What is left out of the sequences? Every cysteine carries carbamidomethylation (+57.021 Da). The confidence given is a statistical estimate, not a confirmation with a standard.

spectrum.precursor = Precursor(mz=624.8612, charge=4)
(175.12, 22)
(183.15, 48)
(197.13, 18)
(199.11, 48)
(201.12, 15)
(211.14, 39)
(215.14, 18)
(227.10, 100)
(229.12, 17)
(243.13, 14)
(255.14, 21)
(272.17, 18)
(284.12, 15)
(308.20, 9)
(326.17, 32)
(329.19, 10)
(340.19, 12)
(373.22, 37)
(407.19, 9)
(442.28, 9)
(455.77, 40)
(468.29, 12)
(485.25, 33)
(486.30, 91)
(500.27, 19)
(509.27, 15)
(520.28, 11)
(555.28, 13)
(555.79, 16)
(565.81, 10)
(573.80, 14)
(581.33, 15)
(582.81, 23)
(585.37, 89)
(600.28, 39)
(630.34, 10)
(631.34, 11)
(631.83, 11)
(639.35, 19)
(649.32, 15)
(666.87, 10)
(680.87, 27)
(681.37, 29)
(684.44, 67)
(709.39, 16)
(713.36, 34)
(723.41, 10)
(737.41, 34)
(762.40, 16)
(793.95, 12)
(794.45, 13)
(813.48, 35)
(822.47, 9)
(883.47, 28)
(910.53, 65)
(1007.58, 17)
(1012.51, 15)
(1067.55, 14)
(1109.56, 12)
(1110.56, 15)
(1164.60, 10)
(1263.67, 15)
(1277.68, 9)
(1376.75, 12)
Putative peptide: LPPLETAAVHTFPVLPEVVLTPR (prob. 99%)
Modified residues: none
Mass error: +0.2 ppm
Matched intensity: 65%
Bond coverage: 13 of 22
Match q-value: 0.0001
Protein: Arginine decarboxylase (COPRO5265_0657, B5Y8A8)
Residues: 390-412
Species: Coprothermobacter proteolyticus
Neutral mass: 2495.416 Da
Fragment assignments:
(175.12, 22) = y1
(183.15, 48) = a2
(197.13, 18) = PV internal
(199.11, 48) = TP internal
(201.12, 15) = EV-CO internal
(211.14, 39) = b2
(215.14, 18) = LT internal
(227.10, 100) = PE internal
(229.12, 17) = EV internal
(243.13, 14) = LE internal
(255.14, 21) = y2-NH3
(272.17, 18) = y2
(284.12, 15) = n/a
(308.20, 9) = b3
(326.17, 32) = PEV internal
(329.19, 10) = n/a
(340.19, 12) = PLE internal
(373.22, 37) = y3
(407.19, 9) = n/a
(442.28, 9) = n/a
(455.77, 40) = y8 2+
(468.29, 12) = y4-H2O
(485.25, 33) = VHTF internal
(486.30, 91) = y4
(500.27, 19) = n/a
(509.27, 15) = n/a
(520.28, 11) = n/a
(555.28, 13) = n/a
(555.79, 16) = n/a
(565.81, 10) = b11 2+
(573.80, 14) = n/a
(581.33, 15) = n/a
(582.81, 23) = n/a
(585.37, 89) = y5
(600.28, 39) = n/a
(630.34, 10) = b12-H2O 2+
(631.34, 11) = n/a
(631.83, 11) = n/a
(639.35, 19) = b12 2+
(649.32, 15) = n/a
(666.87, 10) = n/a
(680.87, 27) = n/a
(681.37, 29) = n/a
(684.44, 67) = y6
(709.39, 16) = n/a
(713.36, 34) = n/a
(723.41, 10) = n/a
(737.41, 34) = b14 2+
(762.40, 16) = n/a
(793.95, 12) = b15 2+
(794.45, 13) = y14-NH3 2+
(813.48, 35) = y7
(822.47, 9) = n/a
(883.47, 28) = n/a
(910.53, 65) = y8
(1007.58, 17) = n/a
(1012.51, 15) = n/a
(1067.55, 14) = n/a
(1109.56, 12) = n/a
(1110.56, 15) = n/a
(1164.60, 10) = n/a
(1263.67, 15) = n/a
(1277.68, 9) = b12
(1376.75, 12) = n/a

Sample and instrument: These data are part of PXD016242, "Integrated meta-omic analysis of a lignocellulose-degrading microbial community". The sample: organism: SEM1b microbial consortium (Ruminiclostridium thermocellum, Coprothermobacter proteolyticus, Methanothermobacter thermautotrophicus and others); material: cells from culture; medium: spruce cellulose medium; time: 18 h. Proteolytic enzyme: trypsin. The mass spectrometer used was Q Exactive, with HCD as the fragmentation method.